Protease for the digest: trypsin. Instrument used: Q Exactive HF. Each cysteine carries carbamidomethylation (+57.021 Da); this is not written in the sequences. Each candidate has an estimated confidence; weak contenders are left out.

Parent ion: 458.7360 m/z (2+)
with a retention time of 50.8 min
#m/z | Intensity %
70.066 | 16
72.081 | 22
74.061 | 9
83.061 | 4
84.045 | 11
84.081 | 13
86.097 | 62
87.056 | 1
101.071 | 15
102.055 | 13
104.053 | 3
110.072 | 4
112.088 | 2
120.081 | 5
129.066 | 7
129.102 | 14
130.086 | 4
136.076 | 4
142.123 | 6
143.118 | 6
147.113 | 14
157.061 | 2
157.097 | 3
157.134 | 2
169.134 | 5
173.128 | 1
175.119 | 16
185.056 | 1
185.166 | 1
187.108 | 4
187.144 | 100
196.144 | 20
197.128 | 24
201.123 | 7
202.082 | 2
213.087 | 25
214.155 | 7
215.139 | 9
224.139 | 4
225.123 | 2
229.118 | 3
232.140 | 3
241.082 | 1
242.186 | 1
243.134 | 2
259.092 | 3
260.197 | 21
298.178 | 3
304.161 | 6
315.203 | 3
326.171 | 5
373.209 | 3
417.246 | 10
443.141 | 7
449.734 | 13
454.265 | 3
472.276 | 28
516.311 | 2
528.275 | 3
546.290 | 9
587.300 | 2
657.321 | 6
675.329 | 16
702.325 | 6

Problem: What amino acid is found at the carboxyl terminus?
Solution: Lysine, i.e. K.

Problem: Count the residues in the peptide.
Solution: A total of 8 residues.

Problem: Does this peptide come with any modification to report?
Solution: Nope.

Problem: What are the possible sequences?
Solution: TIDDPDIK (99%)

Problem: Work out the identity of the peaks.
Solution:
187.144	a_2
86.097	L/I immonium
472.276	y_4
213.087	int. DP
197.128	b_2-H2O
260.197	y_2
70.066	P immonium
129.102	y_1-H2O
147.113	y_1
84.081	K-NH3 immonium
74.061	a_1
215.139	b_2
201.123	int. ID-CO
443.141	int. DDPD
702.325	y_6
326.171	int. PDI
130.086	y_1-NH3
454.265	y_4-H2O
229.118	int. ID
587.300	y_5
242.186	y_2-H2O

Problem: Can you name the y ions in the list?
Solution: y1, y2, y4, y5 and y6.